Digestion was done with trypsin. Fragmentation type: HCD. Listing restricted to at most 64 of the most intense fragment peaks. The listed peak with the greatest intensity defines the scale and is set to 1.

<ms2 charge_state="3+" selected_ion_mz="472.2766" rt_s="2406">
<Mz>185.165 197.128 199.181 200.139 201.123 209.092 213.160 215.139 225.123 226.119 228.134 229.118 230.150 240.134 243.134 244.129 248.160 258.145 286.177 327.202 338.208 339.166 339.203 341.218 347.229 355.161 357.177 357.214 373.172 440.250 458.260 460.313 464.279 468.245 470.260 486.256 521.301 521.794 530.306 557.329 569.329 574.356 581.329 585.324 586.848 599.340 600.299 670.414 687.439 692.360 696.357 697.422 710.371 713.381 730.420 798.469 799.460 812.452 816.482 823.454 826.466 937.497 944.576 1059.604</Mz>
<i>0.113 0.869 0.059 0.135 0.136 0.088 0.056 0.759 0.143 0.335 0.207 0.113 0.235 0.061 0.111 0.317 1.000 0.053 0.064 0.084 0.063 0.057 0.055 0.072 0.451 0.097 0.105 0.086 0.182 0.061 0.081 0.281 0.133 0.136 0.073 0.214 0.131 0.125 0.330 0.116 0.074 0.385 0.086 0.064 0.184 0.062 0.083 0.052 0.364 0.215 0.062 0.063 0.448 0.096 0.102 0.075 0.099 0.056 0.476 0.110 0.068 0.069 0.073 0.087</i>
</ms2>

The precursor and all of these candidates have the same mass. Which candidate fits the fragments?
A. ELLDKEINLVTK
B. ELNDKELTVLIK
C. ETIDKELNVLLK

A, i.e. ELLDKEINLVTK. b and y ions matched in the spectrum: 12 for A, 4 for B and 0 for C.

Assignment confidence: 0.99
Peak assignments: int. LV-CO (185.17), int. IN-CO (200.14), int. VT (201.12), int. LV (213.16), a2 (215.14), b2-H2O (225.12), int. IN (228.13), int. LD (229.12), y2-H2O (230.15), int. KE-H2O (240.13), b2 (243.13), int. DK (244.13), y2 (248.16), int. KE (258.15), int. NLV (327.20), b3-H2O (338.21), int. EIN-H2O (339.17), int. INL (341.22), y3 (347.23), int. DKE-H2O (355.16), int. EIN (357.18), int. LDK (357.21), int. DKE (373.17), y4 (460.31), y8-NH3^2 (464.28), int. EINL (470.26), int. LDKE (486.26), y9-H2O^2 (521.30), y9-NH3^2 (521.79), y9^2 (530.31), y5-NH3 (557.33), y5 (574.36), b5-H2O (581.33), y10^2 (586.85), b5 (599.34), y6-NH3 (670.41), y6 (687.44), b6-H2O (710.37), y7-H2O (798.47), y7-NH3 (799.46), y7 (816.48), b7-H2O (823.45), b8-H2O (937.50), y8 (944.58), y9 (1059.60)